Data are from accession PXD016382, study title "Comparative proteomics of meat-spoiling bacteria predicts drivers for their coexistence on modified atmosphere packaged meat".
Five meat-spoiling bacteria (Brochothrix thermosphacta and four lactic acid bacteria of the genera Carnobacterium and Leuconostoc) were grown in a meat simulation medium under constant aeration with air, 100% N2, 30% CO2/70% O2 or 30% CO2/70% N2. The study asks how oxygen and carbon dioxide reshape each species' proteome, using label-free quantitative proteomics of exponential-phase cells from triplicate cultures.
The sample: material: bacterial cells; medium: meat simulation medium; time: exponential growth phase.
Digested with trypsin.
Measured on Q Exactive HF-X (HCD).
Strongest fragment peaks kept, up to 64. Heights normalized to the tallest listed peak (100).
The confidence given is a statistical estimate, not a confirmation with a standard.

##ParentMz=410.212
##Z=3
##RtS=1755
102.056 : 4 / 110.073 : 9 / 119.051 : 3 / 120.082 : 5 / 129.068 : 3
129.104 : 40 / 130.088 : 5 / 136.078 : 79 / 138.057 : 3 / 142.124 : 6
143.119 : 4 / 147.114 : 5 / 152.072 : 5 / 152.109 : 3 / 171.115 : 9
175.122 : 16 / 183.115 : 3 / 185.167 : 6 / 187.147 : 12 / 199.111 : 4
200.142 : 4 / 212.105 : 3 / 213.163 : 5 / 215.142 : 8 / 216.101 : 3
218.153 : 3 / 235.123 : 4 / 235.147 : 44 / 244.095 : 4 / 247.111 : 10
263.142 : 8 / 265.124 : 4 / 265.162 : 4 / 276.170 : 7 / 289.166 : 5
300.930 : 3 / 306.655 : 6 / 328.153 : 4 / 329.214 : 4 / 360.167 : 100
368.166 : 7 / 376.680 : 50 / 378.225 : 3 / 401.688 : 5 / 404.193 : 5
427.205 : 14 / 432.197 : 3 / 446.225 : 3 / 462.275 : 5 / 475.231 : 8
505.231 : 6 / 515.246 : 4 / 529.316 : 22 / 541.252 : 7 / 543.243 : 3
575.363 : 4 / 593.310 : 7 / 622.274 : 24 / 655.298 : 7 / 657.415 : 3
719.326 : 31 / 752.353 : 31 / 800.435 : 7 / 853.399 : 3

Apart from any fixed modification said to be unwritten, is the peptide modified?
No modifications to list.

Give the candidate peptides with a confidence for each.
YVLTPNNHDR - 0.99

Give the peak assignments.
- 110.073: Imm-H
- 136.078: Imm-Y
- 171.115: TP-CO internal
- 175.122: y1
- 185.167: VL-CO internal
- 187.147: LT-CO internal
- 199.111: TP internal
- 212.105: PN internal
- 213.163: VL internal
- 215.142: LT internal
- 235.147: a2
- 263.142: b2
- 328.153: y5(2+)
- 368.166: y6-NH3(2+)
- 376.680: y6(2+)
- 427.205: y3
- 475.231: y8-NH3(2+)
- 541.252: y4
- 655.298: y5
- 752.353: y6
- 853.399: y7

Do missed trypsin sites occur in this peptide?
The peptide contains none.